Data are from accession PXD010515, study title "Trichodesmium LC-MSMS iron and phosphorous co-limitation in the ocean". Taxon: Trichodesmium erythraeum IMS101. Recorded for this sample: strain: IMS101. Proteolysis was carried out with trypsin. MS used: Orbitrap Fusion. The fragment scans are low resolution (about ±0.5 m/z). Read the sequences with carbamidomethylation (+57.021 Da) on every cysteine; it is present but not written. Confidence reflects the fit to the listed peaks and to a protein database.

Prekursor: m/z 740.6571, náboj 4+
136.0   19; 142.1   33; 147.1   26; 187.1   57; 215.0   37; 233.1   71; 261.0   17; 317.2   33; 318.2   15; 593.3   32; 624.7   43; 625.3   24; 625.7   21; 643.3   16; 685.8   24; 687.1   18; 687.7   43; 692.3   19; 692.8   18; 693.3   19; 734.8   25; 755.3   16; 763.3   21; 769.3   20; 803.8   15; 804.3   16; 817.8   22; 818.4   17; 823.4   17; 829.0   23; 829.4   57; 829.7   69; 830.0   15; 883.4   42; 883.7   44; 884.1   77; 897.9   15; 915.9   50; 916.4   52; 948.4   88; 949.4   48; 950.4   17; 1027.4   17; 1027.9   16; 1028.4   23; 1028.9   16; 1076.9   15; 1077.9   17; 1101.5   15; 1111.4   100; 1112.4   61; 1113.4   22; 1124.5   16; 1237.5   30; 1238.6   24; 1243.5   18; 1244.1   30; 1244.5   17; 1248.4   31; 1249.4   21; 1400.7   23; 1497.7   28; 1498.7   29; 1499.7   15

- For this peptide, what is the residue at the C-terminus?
  It is lysine (K).

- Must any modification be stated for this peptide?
  None.

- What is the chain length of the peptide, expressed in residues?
  It has 27 residues.

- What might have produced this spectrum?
  ITPYGNISIRPSLSVLHYGQAVFEGLK
P(correct): 99%

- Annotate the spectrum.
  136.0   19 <immonium Y>; 142.1   33 <?>; 147.1   26 <y1>; 187.1   57 <a2>; 215.0   37 <b2>; 233.1   71 <?>; 261.0   17 <?>; 317.2   33 <y3>; 318.2   15 <?>; 593.3   32 <y5>; 624.7   43 <y11²⁺>; 625.3   24 <?>; 625.7   21 <?>; 643.3   16 <?>; 685.8   24 <?>; 687.1   18 <?>; 687.7   43 <?>; 692.3   19 <y6>; 692.8   18 <?>; 693.3   19 <?>; 734.8   25 <?>; 755.3   16 <?>; 763.3   21 <y7>; 769.3   20 <?>; 803.8   15 <?>; 804.3   16 <?>; 817.8   22 <?>; 818.4   17 <?>; 823.4   17 <?>; 829.0   23 <y23³⁺>; 829.4   57 <?>; 829.7   69 <?>; 830.0   15 <?>; 883.4   42 <?>; 883.7   44 <y24³⁺>; 884.1   77 <?>; 897.9   15 <?>; 915.9   50 <y25³⁺ or b17-H2O²⁺>; 916.4   52 <?>; 948.4   88 <y9>; 949.4   48 <y9 M+1>; 950.4   17 <?>; 1027.4   17 <?>; 1027.9   16 <?>; 1028.4   23 <?>; 1028.9   16 <?>; 1076.9   15 <?>; 1077.9   17 <?>; 1101.5   15 <y20²⁺>; 1111.4   100 <y10>; 1112.4   61 <y10 M+1>; 1113.4   22 <?>; 1124.5   16 <?>; 1237.5   30 <?>; 1238.6   24 <?>; 1243.5   18 <y23²⁺>; 1244.1   30 <?>; 1244.5   17 <?>; 1248.4   31 <y11>; 1249.4   21 <y11 M+1>; 1400.7   23 <?>; 1497.7   28 <?>; 1498.7   29 <?>; 1499.7   15 <?>

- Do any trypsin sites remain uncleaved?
  No missed cleavages.